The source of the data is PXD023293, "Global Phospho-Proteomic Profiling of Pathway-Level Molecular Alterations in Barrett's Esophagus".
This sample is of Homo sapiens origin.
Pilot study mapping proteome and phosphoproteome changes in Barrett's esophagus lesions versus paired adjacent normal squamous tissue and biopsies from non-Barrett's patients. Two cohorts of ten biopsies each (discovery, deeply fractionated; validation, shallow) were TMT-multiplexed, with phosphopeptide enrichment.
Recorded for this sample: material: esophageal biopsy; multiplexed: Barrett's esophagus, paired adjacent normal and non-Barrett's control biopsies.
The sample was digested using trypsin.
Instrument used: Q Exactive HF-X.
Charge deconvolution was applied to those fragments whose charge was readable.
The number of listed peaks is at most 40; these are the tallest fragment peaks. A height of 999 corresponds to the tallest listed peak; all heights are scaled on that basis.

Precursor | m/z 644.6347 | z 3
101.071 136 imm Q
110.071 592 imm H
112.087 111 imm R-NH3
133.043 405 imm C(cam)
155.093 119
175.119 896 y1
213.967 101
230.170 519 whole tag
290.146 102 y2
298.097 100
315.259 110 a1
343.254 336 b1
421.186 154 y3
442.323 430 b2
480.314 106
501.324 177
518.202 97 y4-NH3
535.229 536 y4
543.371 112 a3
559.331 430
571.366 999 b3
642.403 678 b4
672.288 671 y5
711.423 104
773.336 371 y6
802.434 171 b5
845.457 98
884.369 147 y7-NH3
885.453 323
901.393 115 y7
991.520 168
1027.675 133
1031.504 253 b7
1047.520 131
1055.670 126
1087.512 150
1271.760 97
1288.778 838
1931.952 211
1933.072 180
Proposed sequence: [TMT6plex]-LVEAC[Carbamidomethyl]NDQTHNMDR
Confidence: high, 99%
Calculated monoisotopic mass: 1930.8828 Da
Error: -0.3 ppm
Explained intensity: 69%
Source protein: Myotubularin-related protein 9 (MTMR9, Q96QG7)
Location: 281-294
Organism: Homo sapiens